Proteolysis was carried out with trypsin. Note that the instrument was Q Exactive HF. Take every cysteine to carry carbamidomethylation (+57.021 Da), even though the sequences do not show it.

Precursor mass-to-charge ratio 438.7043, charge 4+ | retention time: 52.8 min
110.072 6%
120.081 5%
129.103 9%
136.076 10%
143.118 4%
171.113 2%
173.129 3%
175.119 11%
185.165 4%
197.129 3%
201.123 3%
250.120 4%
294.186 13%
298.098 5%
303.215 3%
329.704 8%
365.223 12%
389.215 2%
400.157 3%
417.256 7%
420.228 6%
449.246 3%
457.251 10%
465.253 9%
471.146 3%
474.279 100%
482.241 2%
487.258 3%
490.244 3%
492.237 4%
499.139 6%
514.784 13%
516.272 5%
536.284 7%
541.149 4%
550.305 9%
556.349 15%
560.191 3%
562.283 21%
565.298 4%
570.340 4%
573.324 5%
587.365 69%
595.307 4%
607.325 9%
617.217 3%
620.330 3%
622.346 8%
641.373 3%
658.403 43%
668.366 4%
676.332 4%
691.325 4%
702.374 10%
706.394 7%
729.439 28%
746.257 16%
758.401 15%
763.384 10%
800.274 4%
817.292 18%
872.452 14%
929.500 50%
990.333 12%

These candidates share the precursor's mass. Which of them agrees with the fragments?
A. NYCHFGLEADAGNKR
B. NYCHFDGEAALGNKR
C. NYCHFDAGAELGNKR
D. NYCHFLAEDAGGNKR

Best fit: B
The number of matched b and y ions is 6 for A, 11 for B, 7 for C and 5 for D.

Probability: 99%
Fragment ions: immonium H = 110.072; immonium F = 120.081; immonium Y = 136.076; int. LG-CO = 143.118; int. LG = 171.113; y1 = 175.119; a2 = 250.120; y5(2+) = 294.186; int. CH = 298.098; y2 = 303.215; y6(2+) = 329.704; y7(2+) = 365.223; y3 = 417.256; y9-H2O(2+) = 449.246; y4-NH3 = 457.251; y4 = 474.279; y13(3+) = 492.237; int. CHFD = 560.191; y5-NH3 = 570.340; y5 = 587.365; y6-NH3 = 641.373; y6 = 658.403; y7 = 729.439